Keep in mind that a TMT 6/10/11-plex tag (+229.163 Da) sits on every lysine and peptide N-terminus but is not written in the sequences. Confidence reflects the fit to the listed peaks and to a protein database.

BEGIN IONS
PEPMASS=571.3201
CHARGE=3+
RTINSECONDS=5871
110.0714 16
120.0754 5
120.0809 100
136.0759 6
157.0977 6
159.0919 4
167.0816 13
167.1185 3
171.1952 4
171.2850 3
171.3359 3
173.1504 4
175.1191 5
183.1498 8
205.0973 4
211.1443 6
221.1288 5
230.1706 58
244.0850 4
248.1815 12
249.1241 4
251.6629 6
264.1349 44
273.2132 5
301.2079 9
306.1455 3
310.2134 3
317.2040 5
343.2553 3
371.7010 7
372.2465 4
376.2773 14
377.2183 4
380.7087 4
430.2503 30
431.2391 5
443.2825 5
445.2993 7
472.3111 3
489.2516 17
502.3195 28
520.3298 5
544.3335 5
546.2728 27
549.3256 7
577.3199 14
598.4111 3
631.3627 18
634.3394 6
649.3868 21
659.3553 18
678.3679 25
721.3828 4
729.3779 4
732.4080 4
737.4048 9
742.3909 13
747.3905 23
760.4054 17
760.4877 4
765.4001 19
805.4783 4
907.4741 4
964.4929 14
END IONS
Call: SGDGITFGVFGS[Dehydrated]K - probable, 90%
Precursor mass error: +2.2 ppm | Backbone bonds with an ion: 11 of 12 | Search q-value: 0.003 | From protein: Nibrin (NBN, O60934) | Residues: 93-105 | Observed mass: 1710.938 Da
Annotation:
376.2773 → y1+
445.2993 → y2+
502.3195 → y3+
251.6629 → y3++
649.3868 → y4+
805.4783 → y6+
317.2040 → b1+
489.2516 → b3+
546.2728 → b4+
659.3553 → b5+
760.4054 → b6+
907.4741 → b7+
964.4929 → b8+
742.3909 → b6-H2O+
631.3627 → a5+
732.4080 → a6+
306.1455 → int TFG
120.0809 → F immonium
230.1706 → tag ion

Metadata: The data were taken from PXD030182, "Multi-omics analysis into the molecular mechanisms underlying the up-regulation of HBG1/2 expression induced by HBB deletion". Species sampled: Homo sapiens. Experimental condition: strain: HUDEP2; material: cells; mixed conditions: wild type and HBB knockout. Enzyme used for proteolysis: trypsin. Instrument and fragmentation method: LTQ Orbitrap, HCD.